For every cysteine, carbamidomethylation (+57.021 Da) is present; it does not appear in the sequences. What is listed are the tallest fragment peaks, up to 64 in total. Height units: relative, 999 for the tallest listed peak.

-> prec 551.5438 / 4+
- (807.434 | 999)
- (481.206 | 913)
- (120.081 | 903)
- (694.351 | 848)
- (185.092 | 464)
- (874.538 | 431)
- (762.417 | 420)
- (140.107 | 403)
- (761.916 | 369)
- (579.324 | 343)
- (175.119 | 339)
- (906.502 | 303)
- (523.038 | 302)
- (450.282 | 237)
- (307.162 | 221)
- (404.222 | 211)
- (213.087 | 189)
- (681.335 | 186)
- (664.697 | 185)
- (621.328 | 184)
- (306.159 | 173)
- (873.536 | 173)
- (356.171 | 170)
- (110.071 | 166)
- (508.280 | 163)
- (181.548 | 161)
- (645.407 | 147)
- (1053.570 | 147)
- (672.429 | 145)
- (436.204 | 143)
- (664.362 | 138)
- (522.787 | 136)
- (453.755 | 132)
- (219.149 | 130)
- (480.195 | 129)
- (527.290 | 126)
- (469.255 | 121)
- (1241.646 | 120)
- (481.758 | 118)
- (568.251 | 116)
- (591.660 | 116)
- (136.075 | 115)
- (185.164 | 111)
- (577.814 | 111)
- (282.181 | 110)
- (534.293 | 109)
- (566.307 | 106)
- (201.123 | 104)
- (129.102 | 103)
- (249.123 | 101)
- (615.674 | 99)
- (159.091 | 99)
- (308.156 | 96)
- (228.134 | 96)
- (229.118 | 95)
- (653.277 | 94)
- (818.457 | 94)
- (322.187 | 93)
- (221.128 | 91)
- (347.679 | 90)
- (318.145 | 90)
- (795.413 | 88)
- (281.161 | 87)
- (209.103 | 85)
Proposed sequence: DPFAHLPK(prop)STFVLDEFKR (prob. 90%)
Chemical formula: C104H155N25O28 | Calculated monoisotopic mass: 2202.1473 Da | Order not fixed by the main ion series: F3-A4, P7-K8, F16-K17
Peaks accounted for: {"y1": 175.119, "y3": 450.282, "y4": 579.324, "y5": 694.351, "y5²⁺": 347.679, "y6": 807.434, "y6²⁺": 404.222, "y7": 906.502, "y7²⁺": 453.755, "y8": 1053.570, "y8²⁺": 527.290, "y9²⁺": 577.814, "y10": 1241.646, "y10²⁺": 621.328, "y12²⁺": 761.916, "y12³⁺": 508.280, "y13²⁺": 818.457, "y14³⁺": 591.660, "y16³⁺": 664.362, "y17⁴⁺": 522.787, "b2": 213.087, "b5": 568.251, "b6": 681.335, "b8²⁺": 481.758, "y4-H2O²⁺": 281.161, "a2": 185.092, "int LD-CO": 201.123, "int AH": 209.103, "int TF-CO": 221.128, "int LD": 229.118, "int TF": 249.123, "int PK(prop)": 282.181, "int AHL": 322.187, "int FAH": 356.171, "int FAHL": 469.255, "int PFAHL": 566.307, "immonium H": 110.071, "immonium F": 120.081, "y17⁴⁺ iso1": 523.038, "y16³⁺ iso1": 664.697, "y12²⁺ iso1": 762.417}

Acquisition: The study's record names Escherichia coli and Homo sapiens. Sample conditions: strain: A549; material: cells; treatment: no fixation; dose: 1 mM labeling reagent; time: 30 min labeling; medium: Ham's F-12K with 10% FBS. The protease used was trypsin. Tandem mass spectra were obtained on Orbitrap Eclipse by means of HCD fragmentation.